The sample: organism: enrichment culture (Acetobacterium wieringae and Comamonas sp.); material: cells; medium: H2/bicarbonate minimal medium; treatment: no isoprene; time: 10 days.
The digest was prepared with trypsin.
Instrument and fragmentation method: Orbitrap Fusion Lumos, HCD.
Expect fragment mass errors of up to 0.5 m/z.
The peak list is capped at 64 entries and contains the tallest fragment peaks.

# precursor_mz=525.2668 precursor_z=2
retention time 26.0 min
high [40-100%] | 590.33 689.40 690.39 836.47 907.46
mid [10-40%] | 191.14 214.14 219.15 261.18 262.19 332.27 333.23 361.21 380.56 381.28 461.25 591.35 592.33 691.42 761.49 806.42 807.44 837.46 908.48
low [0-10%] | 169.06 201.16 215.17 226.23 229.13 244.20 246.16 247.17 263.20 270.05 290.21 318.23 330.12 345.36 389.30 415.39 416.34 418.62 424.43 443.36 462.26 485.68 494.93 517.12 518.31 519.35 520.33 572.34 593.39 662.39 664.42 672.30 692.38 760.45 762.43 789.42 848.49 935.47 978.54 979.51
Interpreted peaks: y2+ +NK at 261.18 | y3+ +A at 332.27 | y4+ +E at 461.25 | y5+ +E at 590.33 | y6+ +V at 689.40 | y6++ at 345.36 | y7+ +F at 836.47 | y8+ +A at 907.46 | y9+ +A at 978.54 | b3+ +AAA at 214.14 | b4+ +F at 361.21 | b8+ at 789.42 | y2-NH3+ at 244.20 | y6-NH3+ at 672.30 | y5-H2O+ or b6-NH3+ at 572.34 | y4+ M+1 at 462.26 | y5+ M+1 at 591.35 | y6+ M+1 at 690.39 | y7+ M+1 at 837.46 | y8+ M+1 at 908.48
Putative peptide: AAAFVEEANK (high)
Explained intensity: 59%
Order not shown by the fragments: N9-K10